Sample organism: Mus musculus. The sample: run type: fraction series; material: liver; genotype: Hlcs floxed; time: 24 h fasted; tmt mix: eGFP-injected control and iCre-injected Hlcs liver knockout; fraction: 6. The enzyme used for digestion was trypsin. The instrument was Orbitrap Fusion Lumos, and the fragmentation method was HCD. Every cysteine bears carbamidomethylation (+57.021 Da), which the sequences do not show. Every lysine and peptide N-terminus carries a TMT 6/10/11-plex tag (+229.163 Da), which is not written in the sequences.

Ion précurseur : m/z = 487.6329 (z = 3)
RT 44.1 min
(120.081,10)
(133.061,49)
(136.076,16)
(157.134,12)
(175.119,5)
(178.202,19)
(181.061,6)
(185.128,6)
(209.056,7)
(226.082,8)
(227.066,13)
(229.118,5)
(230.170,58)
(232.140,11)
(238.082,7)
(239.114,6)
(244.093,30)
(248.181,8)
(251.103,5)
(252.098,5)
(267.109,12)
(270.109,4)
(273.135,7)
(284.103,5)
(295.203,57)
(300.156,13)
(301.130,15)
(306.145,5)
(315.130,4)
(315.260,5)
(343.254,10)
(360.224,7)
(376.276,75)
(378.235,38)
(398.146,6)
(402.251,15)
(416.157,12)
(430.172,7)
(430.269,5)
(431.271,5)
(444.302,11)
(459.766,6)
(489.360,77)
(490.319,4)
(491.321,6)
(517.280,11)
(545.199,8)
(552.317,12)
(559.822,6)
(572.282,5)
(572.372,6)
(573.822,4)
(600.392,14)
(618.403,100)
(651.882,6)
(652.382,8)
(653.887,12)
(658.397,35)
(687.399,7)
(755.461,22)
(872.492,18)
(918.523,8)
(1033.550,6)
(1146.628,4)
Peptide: LTVDVDGRK [confident, 99%]
Error: +0.3 ppm
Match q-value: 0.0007
Organism: Mus musculus
Peak assignments: tag ion 230.170, y3^2 295.203, a1 315.260, b1 343.254, y1 376.276, y5^2 402.251, b2 444.302, y6^2 459.766, y8^2 559.822, y3-17 572.372, b4 658.397, y4-17 687.399, b6 872.492, y6 918.523